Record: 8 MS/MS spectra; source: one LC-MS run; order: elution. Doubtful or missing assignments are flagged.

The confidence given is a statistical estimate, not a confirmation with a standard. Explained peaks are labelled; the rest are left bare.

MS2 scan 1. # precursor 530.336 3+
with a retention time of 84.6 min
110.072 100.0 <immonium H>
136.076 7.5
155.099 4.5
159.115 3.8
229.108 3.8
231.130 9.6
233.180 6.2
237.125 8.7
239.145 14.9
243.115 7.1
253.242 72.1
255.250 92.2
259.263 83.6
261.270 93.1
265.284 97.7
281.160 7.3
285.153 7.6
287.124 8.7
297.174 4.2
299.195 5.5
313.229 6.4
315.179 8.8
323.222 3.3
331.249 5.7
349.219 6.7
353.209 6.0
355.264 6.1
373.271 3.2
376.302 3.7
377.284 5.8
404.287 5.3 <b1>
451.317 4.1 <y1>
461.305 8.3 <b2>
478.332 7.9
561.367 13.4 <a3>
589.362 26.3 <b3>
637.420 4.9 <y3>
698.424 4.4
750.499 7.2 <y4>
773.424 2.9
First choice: [+304.2071]-VGQHILSVK[+304.2071]
Assignment confidence: toss-up

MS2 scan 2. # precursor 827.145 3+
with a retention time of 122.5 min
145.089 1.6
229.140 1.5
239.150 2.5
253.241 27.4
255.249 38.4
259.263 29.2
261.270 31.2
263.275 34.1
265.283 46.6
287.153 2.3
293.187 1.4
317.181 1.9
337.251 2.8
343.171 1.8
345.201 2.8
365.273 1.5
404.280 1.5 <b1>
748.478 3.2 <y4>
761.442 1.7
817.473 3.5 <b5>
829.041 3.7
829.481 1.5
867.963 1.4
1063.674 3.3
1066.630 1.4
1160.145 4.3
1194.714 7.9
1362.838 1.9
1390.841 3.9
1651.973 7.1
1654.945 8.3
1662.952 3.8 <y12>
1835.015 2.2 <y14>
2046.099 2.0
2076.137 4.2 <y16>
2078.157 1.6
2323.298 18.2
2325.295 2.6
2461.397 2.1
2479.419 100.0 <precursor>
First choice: [+304.2071]-VQIGDIVTVGEC[+57.0215]RPLSK[+304.2071]
Assignment confidence: toss-up

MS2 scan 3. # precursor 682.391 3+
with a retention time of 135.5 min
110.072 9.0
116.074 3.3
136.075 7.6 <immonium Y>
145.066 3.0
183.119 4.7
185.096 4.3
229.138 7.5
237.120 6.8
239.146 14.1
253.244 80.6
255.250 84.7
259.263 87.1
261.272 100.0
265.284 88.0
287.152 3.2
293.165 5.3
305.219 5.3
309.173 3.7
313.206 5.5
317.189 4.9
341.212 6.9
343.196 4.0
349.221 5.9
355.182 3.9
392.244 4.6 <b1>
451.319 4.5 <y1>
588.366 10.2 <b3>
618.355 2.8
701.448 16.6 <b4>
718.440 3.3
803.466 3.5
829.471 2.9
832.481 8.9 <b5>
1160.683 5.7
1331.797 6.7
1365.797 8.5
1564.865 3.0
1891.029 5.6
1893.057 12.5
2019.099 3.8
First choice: [+304.2071]-SPVLMVYGLDQSK[+304.2071]
Assignment confidence: toss-up

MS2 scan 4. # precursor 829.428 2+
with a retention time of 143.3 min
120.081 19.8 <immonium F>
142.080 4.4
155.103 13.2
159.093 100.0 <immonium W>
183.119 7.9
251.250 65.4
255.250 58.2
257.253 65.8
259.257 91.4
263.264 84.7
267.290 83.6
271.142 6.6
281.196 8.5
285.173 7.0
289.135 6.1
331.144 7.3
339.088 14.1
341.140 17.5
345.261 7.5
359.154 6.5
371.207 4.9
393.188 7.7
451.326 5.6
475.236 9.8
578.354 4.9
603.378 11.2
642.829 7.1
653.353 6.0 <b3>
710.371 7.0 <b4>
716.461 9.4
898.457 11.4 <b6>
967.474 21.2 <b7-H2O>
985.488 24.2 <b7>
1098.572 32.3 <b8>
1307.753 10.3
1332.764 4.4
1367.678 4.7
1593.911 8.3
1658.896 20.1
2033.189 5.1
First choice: [+304.2071]-NFSGSTSLWQNI
Assignment confidence: likely

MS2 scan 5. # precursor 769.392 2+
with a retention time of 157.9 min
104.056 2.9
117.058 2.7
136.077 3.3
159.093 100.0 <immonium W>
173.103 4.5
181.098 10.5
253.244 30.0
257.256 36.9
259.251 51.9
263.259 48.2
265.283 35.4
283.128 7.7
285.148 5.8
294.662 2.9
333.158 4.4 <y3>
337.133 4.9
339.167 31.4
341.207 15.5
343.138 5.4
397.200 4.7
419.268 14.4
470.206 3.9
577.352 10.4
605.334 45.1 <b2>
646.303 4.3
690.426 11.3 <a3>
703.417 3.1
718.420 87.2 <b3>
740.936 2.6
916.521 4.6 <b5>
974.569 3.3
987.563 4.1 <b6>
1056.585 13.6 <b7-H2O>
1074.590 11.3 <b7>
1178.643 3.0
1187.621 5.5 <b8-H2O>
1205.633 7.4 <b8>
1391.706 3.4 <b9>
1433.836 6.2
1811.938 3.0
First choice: [+304.2071]-NWIPTASMWGA
Assignment confidence: near certain

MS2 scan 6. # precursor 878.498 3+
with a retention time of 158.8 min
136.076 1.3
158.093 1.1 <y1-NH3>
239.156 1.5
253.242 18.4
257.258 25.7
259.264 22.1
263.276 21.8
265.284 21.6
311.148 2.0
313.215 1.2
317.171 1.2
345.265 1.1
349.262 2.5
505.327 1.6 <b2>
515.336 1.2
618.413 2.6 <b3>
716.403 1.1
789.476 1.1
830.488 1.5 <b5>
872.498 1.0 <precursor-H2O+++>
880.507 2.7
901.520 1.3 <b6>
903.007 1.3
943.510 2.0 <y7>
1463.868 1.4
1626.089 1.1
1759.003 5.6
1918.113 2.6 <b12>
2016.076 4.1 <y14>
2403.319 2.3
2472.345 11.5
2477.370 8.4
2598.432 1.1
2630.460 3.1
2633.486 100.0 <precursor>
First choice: [+304.2071]-SLLPDAEK[+304.2071]LDQVLQWNR
Assignment confidence: very likely

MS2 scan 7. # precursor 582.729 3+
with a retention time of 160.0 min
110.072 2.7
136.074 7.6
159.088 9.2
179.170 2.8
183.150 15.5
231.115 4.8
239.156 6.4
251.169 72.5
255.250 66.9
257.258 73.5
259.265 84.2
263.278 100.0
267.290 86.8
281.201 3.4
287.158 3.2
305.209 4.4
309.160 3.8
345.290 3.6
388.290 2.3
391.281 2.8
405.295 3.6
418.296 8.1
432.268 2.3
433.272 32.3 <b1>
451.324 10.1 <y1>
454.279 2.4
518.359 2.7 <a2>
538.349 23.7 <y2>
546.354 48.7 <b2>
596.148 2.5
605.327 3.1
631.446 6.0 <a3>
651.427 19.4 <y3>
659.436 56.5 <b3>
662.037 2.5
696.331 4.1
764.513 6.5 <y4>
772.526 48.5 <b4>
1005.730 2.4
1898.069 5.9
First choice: [+304.2071]-QIILPLIISK[+304.2071]
Assignment confidence: near certain

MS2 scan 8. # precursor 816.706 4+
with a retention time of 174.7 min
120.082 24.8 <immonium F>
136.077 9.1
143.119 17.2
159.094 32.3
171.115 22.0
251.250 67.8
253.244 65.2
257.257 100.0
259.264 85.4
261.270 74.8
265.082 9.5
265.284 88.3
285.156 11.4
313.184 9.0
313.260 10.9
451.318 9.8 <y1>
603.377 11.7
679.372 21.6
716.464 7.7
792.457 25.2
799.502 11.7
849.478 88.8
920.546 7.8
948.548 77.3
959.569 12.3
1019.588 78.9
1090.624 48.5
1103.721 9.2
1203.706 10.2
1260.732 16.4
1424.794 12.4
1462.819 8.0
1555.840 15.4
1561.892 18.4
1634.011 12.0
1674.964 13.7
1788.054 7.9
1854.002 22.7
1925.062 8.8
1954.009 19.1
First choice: [+304.2071]-TPASTK[+304.2071]TIHTNFSSGVGTAATSSK[+304.2071]
Assignment confidence: long shot
Not ruled out: [+304.2071]-VFPDK[+304.2071]DNM[+15.9949]LN[-17.0265]AAFALAAEISSK[+304.2071], long shot

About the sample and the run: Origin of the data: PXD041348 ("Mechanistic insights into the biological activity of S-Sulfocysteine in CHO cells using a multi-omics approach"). Derived from Cricetulus griseus. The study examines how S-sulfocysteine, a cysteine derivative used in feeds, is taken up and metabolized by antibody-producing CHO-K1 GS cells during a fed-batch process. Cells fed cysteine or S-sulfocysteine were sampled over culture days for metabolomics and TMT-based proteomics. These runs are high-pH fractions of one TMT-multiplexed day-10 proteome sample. Sample conditions: run type: fraction series; strain: CHO-K1 GS; material: cells; extract: tryptic peptides, high pH reversed-phase fraction; fraction: fraction 4. The sample was digested using trypsin. Spectra were acquired on timsTOF Pro.